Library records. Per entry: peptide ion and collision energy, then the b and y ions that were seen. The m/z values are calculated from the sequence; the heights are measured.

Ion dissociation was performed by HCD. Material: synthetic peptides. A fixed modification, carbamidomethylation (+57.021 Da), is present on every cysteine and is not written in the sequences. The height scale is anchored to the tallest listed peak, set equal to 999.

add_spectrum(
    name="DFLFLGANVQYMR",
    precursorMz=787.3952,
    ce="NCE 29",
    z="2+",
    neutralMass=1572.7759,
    mzs=np.array([175.119,263.103,306.159,376.187,469.223,523.255,597.281,636.339,656.348,696.350,810.393,881.430,938.451,1051.535,1198.604,1311.688]),
    intensities=np.array([130,519,30,519,90,140,110,20,90,50,170,170,999,579,290,30]),
    ion=["y1","b2","y2","b3","y3","b4","y4","b5","y11++","y5","y6","y7","y8","y9","y10","y11"]
)

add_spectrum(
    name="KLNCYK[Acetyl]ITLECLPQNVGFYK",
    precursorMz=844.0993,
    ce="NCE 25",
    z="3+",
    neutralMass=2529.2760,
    mzs=np.array([147.113,310.176,340.165,425.218,476.748,481.760,514.266,532.284,533.290,588.826,613.305,653.347,727.377,733.363,849.429,952.489,962.513,1009.016,1063.560,1065.573,1145.056,1176.645,1225.603,1305.687,1354.646,1465.718,1578.802]),
    intensities=np.array([50,30,10,30,390,20,110,110,80,30,60,140,70,90,70,999,180,30,120,120,20,70,140,80,110,30,90]),
    ion=["y1","y2","b5++","b6++","y8++","b7++","y4","b8++","y9++","b9++","y10++","b10++","y6","b11++","b6","y8","b7","b16++","b8","y9","y18++","b9","y10","b10","y11","b11","b12"]
)

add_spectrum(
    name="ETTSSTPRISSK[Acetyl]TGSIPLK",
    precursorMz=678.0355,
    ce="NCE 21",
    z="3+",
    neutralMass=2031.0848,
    mzs=np.array([147.113,231.098,332.145,357.250,419.177,443.274,486.790,530.306,557.366,614.387,659.336,664.898,713.425,715.435,763.949,807.465,850.981,901.505,952.028,972.572,1059.604]),
    intensities=np.array([40,100,10,120,10,30,50,20,10,140,20,10,999,140,549,669,539,699,40,20,10]),
    ion=["y1","b2","b3","y3","b4","y8++","y9++","y10++","y5","y6","b12++","y12++","y13++","y7","y14++","y15++","y16++","y17++","y18++","y9","y10"]
)

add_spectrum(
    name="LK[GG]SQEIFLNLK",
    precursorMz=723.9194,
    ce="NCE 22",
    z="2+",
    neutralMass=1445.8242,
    mzs=np.array([147.113,260.197,356.229,374.240,443.261,487.324,571.320,594.325,634.392,650.867,667.377,700.362,747.476,813.446,876.519,960.515,1004.578,1073.599,1091.609,1187.642,1300.726]),
    intensities=np.array([50,60,470,130,90,90,40,30,190,50,290,80,90,140,90,90,120,120,999,50,50]),
    ion=["y1","y2","b2","y3","b3","y4","b4","b9++","y5","b10++","y10++","b5","y6","b6","y7","b7","y8","b8","y9","b9","b10"]
)

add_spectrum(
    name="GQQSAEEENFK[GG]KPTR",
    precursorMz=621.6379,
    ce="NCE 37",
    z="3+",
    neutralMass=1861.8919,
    mzs=np.array([175.119,186.087,276.167,314.146,372.230,373.219,445.764,501.314,502.785,567.307,631.828,696.349,731.868,743.452,775.384,839.413,890.521,1004.564,1133.606,1262.649,1391.691,1462.729]),
    intensities=np.array([160,430,60,60,60,999,60,500,90,110,190,180,160,360,230,20,270,300,270,170,70,70]),
    ion=["y1","b2","y2","b3","y5++","y3","y6++","y4","y7++","y8++","y9++","y10++","y11++","y5","y12++","y13++","y6","y7","y8","y9","y10","y11"]
)

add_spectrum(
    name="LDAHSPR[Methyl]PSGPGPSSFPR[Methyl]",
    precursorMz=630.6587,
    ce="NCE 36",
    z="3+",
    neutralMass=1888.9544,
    mzs=np.array([189.135,229.118,286.187,352.690,429.727,433.256,437.214,458.238,520.288,524.246,550.280,593.802,607.320,635.339,683.865,704.373,727.381,729.360,761.394,795.910,831.429,858.447,888.942,915.468,1002.500,1032.522,1099.553]),
    intensities=np.array([60,160,40,70,40,20,60,10,50,50,50,20,70,30,699,110,999,10,100,180,120,50,80,30,20,20,140]),
    ion=["y1","b2","y2","y6++","y8++","y3","b4","y9++","y4","b5","y11++","b12++","y5","y12++","y13++","y6","y14++","b15++","y7","y15++","y16++","y8","y17++","y9","y10","b10","y11"]
)